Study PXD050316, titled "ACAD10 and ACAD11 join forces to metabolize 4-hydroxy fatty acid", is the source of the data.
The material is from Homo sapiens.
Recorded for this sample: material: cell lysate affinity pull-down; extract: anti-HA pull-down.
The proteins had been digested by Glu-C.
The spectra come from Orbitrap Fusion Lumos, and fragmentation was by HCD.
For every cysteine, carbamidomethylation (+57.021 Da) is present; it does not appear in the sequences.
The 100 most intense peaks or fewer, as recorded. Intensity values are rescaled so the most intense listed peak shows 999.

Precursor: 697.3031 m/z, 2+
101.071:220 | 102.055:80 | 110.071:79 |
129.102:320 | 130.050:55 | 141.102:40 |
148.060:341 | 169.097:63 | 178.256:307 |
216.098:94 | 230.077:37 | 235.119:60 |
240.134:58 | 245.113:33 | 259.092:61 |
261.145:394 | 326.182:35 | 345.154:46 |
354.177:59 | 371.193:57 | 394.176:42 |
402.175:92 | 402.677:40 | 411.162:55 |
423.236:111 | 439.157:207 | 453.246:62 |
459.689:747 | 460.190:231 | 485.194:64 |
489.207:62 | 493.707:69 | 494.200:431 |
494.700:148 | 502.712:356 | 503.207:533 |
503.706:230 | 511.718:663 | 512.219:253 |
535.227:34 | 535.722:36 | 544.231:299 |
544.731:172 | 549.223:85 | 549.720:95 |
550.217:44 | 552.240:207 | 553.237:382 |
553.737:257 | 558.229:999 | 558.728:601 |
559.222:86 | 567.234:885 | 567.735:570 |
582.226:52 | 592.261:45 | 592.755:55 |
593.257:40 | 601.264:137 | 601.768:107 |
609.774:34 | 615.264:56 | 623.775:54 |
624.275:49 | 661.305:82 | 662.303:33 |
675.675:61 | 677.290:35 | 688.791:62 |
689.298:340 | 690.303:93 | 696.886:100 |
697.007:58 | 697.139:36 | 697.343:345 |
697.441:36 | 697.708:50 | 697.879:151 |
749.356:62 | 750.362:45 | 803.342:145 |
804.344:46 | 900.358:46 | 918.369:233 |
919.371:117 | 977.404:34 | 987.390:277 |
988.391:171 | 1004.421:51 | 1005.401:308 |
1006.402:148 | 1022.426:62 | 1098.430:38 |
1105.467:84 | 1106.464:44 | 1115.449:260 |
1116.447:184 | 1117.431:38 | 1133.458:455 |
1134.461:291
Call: [Acetyl]-SGDHLHNDSQIE
Estimated confidence: secure, 99%
Calculated monoisotopic mass: 1392.5906 Da
Mass error: +0.8 ppm
Share of listed intensity explained: 65%
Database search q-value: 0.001
From protein: DNA topoisomerase 1 (TOP1, P11387)
Location: 2-13
Protein's organism: Homo sapiens
Neutral mass: 1392.592 Da
Stretches of unproven order: G2-H4
Annotated peaks:
b10-H2O++	558.229
b10++	567.234
b8++	459.689
b10-H2O++ isotope	558.728
b10++ isotope	567.735
b9++	503.207
b10	1133.458
b9-H2O++	494.200
y2	261.145
y1	148.060
b6	689.298
b9	1005.401
b10 isotope	1134.461
b9-H2O	987.390
b10-H2O	1115.449
b8	918.369
b8++ isotope	460.190
b9++ isotope	503.706
immonium Q	101.071
b5	552.240
b4	439.157
b10-H2O isotope	1116.447
b9-H2O isotope	988.391
b9-H2O++ isotope	494.700
b9 isotope	1006.402
b7	803.342
b8 isotope	919.371
int SQ	216.098
b6 isotope	690.303
b7++	402.175
a10	1105.467
a6	661.305
a1	102.055
immonium H	110.071
parent-NH3++	688.791
y3-H2O	371.193
b11-NH3++	615.264
a4	411.162
b1	130.050
b11++	623.775
b11++ isotope	624.275
b8-H2O	900.358
b7 isotope	804.344
b6++	345.154
a10 isotope	1106.464
b7++ isotope	402.677
int ND	230.077
a9	977.404
a6 isotope	662.303